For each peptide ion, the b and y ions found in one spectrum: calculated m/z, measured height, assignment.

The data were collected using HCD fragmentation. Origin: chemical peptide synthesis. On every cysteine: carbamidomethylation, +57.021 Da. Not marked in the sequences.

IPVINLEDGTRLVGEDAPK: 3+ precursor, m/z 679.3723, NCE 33
147.113[253] = y1
211.144[229] = b2
244.166[1000] = y2
310.213[243] = b3
315.203[406] = y3
571.812[250] = y11^2
616.294[48] = y6
629.325[205] = y12^2
693.847[177] = y13^2
750.389[198] = y14^2
807.410[432] = y15^2
861.457[50] = b16^2
863.952[932] = y16^2
894.493[70] = b8
913.486[453] = y17^2
962.013[152] = y18^2
1257.643[68] = y12

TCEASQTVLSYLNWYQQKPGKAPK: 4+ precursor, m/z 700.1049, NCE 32
147.113[235] = y1
244.166[599] = y2
262.086[227] = b2
315.203[235] = y3
391.128[151] = b3
462.165[191] = b4
549.197[121] = b5
572.827[88] = y10^2
597.372[467] = y6
665.867[278] = y11^2
722.888[566] = y12^2
778.304[337] = b7
779.430[575] = y13^2
860.962[418] = y14^2
904.478[1000] = y15^2
961.020[844] = y16^2
981.584[126] = y9
1010.554[170] = y17^2
1144.647[200] = y10

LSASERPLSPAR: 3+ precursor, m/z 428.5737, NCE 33
175.119[140] = y1
201.123[87] = b2
272.166[29] = y5^2
343.209[24] = y3
398.743[57] = y7^2
430.241[23] = y4
463.264[20] = y8^2
506.780[199] = y9^2
542.299[550] = y10^2
585.815[1000] = y11^2
640.378[130] = y6
741.389[13] = b7

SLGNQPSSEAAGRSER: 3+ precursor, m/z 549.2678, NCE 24
175.119[18] = y1
201.123[178] = b2
258.145[33] = b3
372.188[49] = b4
481.736[18] = y9^2
500.246[93] = b5
525.252[28] = y10^2
573.779[890] = y11^2
637.808[146] = y12^2
694.829[108] = y13^2
723.340[1000] = y14^2

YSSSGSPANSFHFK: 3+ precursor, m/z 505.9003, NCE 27
147.113[71] = y1
251.103[458] = b2
289.658[7] = y4^2
294.181[169] = y2
333.174[25] = y5^2
338.135[6] = b3
390.195[63] = y6^2
425.714[12] = y7^2
431.240[111] = y3
474.240[1000] = y8^2
482.188[9] = b5
517.756[222] = y9^2
546.267[229] = y10^2
569.220[62] = b6
578.309[108] = y4
589.783[297] = y11^2
633.299[713] = y12^2
665.341[203] = y5
676.815[490] = y13^2
737.310[12] = b8
779.383[299] = y6
850.421[122] = y7
947.473[691] = y8
1034.505[44] = y9
1091.527[86] = y10
1178.559[27] = y11

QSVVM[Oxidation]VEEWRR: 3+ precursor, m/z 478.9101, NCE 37
175.119[1000] = y1
216.098[44] = b2
259.153[471] = y3^2
323.675[286] = y4^2
388.196[165] = y5^2
437.730[644] = y6^2
511.248[458] = y7^2
517.299[98] = y3
560.782[242] = y8^2
561.270[131] = b5
610.316[116] = y9^2
646.342[77] = y4
653.832[58] = y10^2
775.385[102] = y5
874.453[38] = y6

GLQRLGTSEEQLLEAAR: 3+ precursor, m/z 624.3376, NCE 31
171.113[68] = b2
175.119[110] = y1
246.156[78] = y2
280.164[33] = y5^2
299.171[19] = b3
317.193[250] = y3
336.706[13] = y6^2
363.716[5] = b7^2
400.735[4] = y7^2
446.236[600] = y4
455.272[108] = b4
471.754[43] = b9^2
536.275[84] = b10^2
559.320[1000] = y5
568.357[81] = b5
600.304[113] = b11^2
625.378[78] = b6
656.846[84] = b12^2
672.404[511] = y6
713.388[7] = b13^2
726.426[124] = b7
777.910[8] = b14^2
786.921[37] = y14^2
800.462[251] = y7
813.458[106] = b8
850.950[106] = y15^2
929.505[115] = y8
942.500[226] = b9
1058.548[22] = y9
1071.543[176] = b10
1145.580[12] = y10
1199.601[142] = b11
1312.686[30] = b12

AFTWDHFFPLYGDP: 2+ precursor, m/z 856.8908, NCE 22
116.071[785] = y1
219.113[61] = b2
231.098[220] = y2
288.119[176] = y3
320.160[21] = b3
451.182[190] = y4
526.735[19] = b8^2
564.266[52] = y5
575.261[148] = b9^2
604.275[21] = y10^2
631.803[106] = b10^2
661.319[482] = y6
713.335[214] = b11^2
741.846[82] = b12^2
758.326[22] = b6
799.359[310] = b13^2
808.388[22] = y7
905.394[128] = b7
1052.463[1000] = b8
1092.515[23] = y9
1149.515[69] = b9
1207.542[22] = y10
1262.599[461] = b10
1425.663[237] = b11
1482.684[122] = b12
1597.711[341] = b13